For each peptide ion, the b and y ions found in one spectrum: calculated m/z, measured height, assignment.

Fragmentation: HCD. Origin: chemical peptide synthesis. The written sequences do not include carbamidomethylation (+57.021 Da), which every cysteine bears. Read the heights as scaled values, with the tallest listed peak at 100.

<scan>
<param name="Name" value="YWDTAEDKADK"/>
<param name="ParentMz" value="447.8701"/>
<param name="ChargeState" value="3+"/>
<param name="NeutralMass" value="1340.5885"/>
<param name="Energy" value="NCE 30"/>
<productMz>147.113 231.140 262.140 288.653 333.177 350.150 353.174 388.693 439.217 461.272 465.177 496.730 566.225 576.299 589.770 705.341 776.378 877.426 992.453</productMz>
<i>30.00 3.00 16.00 13.00 26.00 26.00 6.00 34.01 48.00 26.00 6.00 100.00 3.00 37.99 27.00 60.01 93.99 43.99 31.01</i>
<annotation>"y1" "y4++" "y2" "y5++" "y3" "b2" "y6++" "y7++" "y8++" "y4" "b3" "y9++" "b4" "y5" "y10++" "y6" "y7" "y8" "y9"</annotation>
</scan>

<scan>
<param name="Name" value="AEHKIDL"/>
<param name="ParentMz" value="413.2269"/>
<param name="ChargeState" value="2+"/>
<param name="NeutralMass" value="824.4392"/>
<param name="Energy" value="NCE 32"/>
<productMz>132.102 201.087 247.129 313.187 338.146 347.680 360.213 377.708 466.241 488.308 579.325 625.367 694.352 754.409</productMz>
<i>79.98 40.99 43.99 100.00 49.00 33.01 4.00 15.00 54.00 52.98 41.99 74.02 25.00 8.00</i>
<annotation>"y1" "b2" "y2" "y5++" "b3" "b6++" "y3" "y6++" "b4" "y4" "b5" "y5" "b6" "y6"</annotation>
</scan>

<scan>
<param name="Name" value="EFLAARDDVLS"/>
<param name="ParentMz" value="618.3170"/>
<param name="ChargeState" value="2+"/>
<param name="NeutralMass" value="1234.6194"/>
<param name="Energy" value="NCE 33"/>
<productMz>106.050 219.134 277.118 390.202 459.719 461.239 509.254 688.378 704.357 775.394 803.405 846.432 918.432 959.516 1017.500 1106.584 1130.584</productMz>
<i>26.00 58.01 66.99 10.00 4.00 2.00 1.00 3.00 7.00 25.00 2.00 56.98 100.00 46.00 97.02 1.00 7.00</i>
<annotation>"y1" "y2" "b2" "b3" "b8++" "b4" "b9++" "b6" "y6" "y7" "b7" "y8" "b8" "y9" "b9" "y10" "b10"</annotation>
</scan>

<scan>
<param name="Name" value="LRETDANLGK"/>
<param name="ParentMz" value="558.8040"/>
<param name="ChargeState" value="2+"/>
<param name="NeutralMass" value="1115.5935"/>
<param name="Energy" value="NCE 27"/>
<productMz>147.113 204.134 270.192 317.218 343.677 399.235 400.698 431.261 457.241 485.751 500.283 502.298 615.310 686.347 718.373 800.390 847.416 913.474 970.495</productMz>
<i>38.99 100.00 5.00 30.00 3.00 4.00 16.00 5.00 7.00 6.00 3.00 68.02 96.00 21.00 5.00 99.02 14.00 87.01 68.02</i>
<annotation>"y1" "y2" "b2" "y3" "b6++" "b3" "b7++" "y4" "b8++" "b9++" "b4" "y5" "b5" "b6" "y7" "b7" "y8" "b8" "b9"</annotation>
</scan>

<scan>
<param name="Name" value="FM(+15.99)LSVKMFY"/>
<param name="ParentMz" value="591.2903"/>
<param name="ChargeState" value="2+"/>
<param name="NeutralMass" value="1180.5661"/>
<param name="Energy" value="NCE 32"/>
<productMz>182.081 295.111 329.150 361.699 408.195 427.219 444.238 460.190 495.227 500.753 517.756 588.285 594.296 687.353 722.391 774.385 853.431 887.470 1000.499 1034.505</productMz>
<i>52.98 100.00 40.99 2.00 18.99 6.00 1.00 6.00 8.00 2.00 5.00 41.99 10.00 16.00 7.00 37.99 30.00 58.01 10.00 8.00</i>
<annotation>"y1" "b2" "y2" "b6++" "b3" "b7++" "y7++" "y3" "b4" "b8++" "y8++" "y4" "b5" "y5" "b6" "y6" "b7" "y7" "b8" "y8"</annotation>
</scan>

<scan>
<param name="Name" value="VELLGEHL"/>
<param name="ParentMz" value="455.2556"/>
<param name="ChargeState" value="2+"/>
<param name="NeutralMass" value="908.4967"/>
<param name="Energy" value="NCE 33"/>
<productMz>132.102 229.118 269.161 284.658 342.202 398.203 455.225 568.309 681.393 810.436</productMz>
<i>16.00 100.00 87.01 4.00 8.00 8.00 56.98 60.01 70.02 33.01</i>
<annotation>"y1" "b2" "y2" "y5++" "b3" "y3" "y4" "y5" "y6" "y7"</annotation>
</scan>

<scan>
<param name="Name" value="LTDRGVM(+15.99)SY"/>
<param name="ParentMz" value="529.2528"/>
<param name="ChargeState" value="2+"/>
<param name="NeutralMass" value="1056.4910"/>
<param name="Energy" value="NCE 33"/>
<productMz>182.081 215.139 269.113 321.682 395.200 416.149 438.716 486.267 543.289 642.357 789.392 843.367 876.424 944.414</productMz>
<i>91.99 18.01 95.02 4.00 11.00 11.00 5.00 8.00 12.00 83.01 100.00 46.00 27.00 54.00</i>
<annotation>"y1" "b2" "y2" "b6++" "b7++" "y3" "b8++" "b4" "b5" "b6" "b7" "y7" "b8" "y8"</annotation>
</scan>

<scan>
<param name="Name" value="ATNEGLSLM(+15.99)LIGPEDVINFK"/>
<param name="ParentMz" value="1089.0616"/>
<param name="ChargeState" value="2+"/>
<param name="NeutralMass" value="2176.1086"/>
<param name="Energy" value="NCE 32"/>
<productMz>147.113 173.092 287.135 294.181 408.224 416.178 473.199 521.308 586.283 620.377 673.315 735.404 786.399 864.446 933.435 961.499 1018.520 1046.519 1131.604 1159.603 1244.688 1391.724 1504.808 1591.840 1761.946</productMz>
<i>6.00 2.00 4.00 15.00 37.99 5.00 7.00 25.00 7.00 18.99 5.00 9.00 4.00 2.00 6.00 26.00 100.00 5.00 27.00 2.00 16.00 12.00 5.00 11.00 2.00</i>
<annotation>"y1" "b2" "b3" "y2" "y3" "b4" "b5" "y4" "b6" "y5" "b7" "y6" "b8" "y7" "b9" "y8" "y9" "b10" "y10" "b11" "y11" "y12" "y13" "y14" "y16"</annotation>
</scan>

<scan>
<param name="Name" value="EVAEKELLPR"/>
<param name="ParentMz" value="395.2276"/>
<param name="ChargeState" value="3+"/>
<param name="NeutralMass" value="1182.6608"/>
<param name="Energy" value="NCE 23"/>
<productMz>136.589 175.119 193.132 229.118 272.172 378.242 385.256 442.764 478.282 498.340 527.816 627.382 755.477 799.420</productMz>
<i>5.00 6.00 3.00 3.00 100.00 20.00 30.00 13.00 99.02 15.00 6.00 11.00 3.00 1.00</i>
<annotation>"y2++" "y1" "y3++" "b2" "y2" "y6++" "y3" "y7++" "y8++" "y4" "y9++" "y5" "y6" "b7"</annotation>
</scan>

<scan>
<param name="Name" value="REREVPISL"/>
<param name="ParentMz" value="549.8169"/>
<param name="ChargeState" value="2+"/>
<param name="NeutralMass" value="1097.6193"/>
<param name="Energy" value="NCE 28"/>
<productMz>219.134 286.151 429.271 440.754 484.270</productMz>
<i>100.00 50.00 50.00 100.00 100.00</i>
<annotation>"y2" "b2" "y4" "b7++" "b8++"</annotation>
</scan>

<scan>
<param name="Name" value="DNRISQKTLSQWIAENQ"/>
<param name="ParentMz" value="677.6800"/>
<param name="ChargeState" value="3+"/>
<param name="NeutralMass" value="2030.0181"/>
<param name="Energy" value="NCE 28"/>
<productMz>147.076 230.077 261.119 386.178 390.162 461.199 472.251 499.262 528.793 572.309 574.283 586.294 636.339 714.353 729.378 760.362 785.920 821.439 842.448 885.960 942.982 943.496 1056.580 1143.612 1271.670</productMz>
<i>100.00 2.00 83.98 16.00 9.00 17.00 5.00 29.00 8.00 5.00 3.00 18.99 37.99 38.99 77.98 5.00 73.00 50.00 13.00 62.01 50.98 85.01 14.00 6.00 4.00</i>
<annotation>"y1" "b2" "y2" "b3" "y3" "y4" "b8++" "b4" "b9++" "b10++" "y5" "b5" "b11++" "b6" "b12++" "y6" "b13++" "b14++" "b7" "b15++" "b16++" "b8" "b9" "b10" "b11"</annotation>
</scan>

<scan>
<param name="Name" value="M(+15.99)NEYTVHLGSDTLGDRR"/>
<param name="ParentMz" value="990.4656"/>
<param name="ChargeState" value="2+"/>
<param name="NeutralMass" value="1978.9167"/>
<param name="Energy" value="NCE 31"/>
<productMz>175.119 262.086 331.220 391.128 613.815 663.350 713.873 717.400 795.405 859.926 891.367 916.948 976.481 1226.624 1263.531 1649.711</productMz>
<i>66.65 8.33 100.00 16.66 25.00 8.33 16.66 50.00 50.00 8.33 16.66 16.66 16.66 8.33 16.66 8.33</i>
<annotation>"y1" "b2" "y2" "b3" "y11++" "y12++" "y13++" "y6" "y14++" "y15++" "b7" "y16++" "y9" "y11" "b11" "b15"</annotation>
</scan>

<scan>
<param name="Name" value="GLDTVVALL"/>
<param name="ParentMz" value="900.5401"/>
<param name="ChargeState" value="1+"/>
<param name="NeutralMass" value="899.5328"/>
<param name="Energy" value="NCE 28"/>
<productMz>171.113 245.186 286.140 316.223 387.187 415.292 486.256 514.360 585.324 656.361 769.445</productMz>
<i>9.00 14.00 12.00 2.00 37.99 8.00 81.98 2.00 45.00 100.00 35.01</i>
<annotation>"b2" "y2" "b3" "y3" "b4" "y4" "b5" "y5" "b6" "b7" "b8"</annotation>
</scan>

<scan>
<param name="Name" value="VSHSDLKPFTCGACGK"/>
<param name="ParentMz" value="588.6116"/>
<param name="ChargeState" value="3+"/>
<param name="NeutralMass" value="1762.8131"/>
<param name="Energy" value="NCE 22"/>
<productMz>187.108 324.167 411.199 499.215 506.267 526.226 556.790 563.263 619.805 639.310 677.318 720.834 753.302 767.405 789.364 997.423</productMz>
<i>3.85 19.22 3.85 65.37 19.22 26.92 7.69 3.85 38.44 15.38 23.06 100.00 7.69 7.69 19.22 23.06</i>
<annotation>"b2" "b3" "b4" "y9++" "b9++" "b5" "b10++" "y10++" "y11++" "b6" "y12++" "y13++" "y7" "b7" "y14++" "y9"</annotation>
</scan>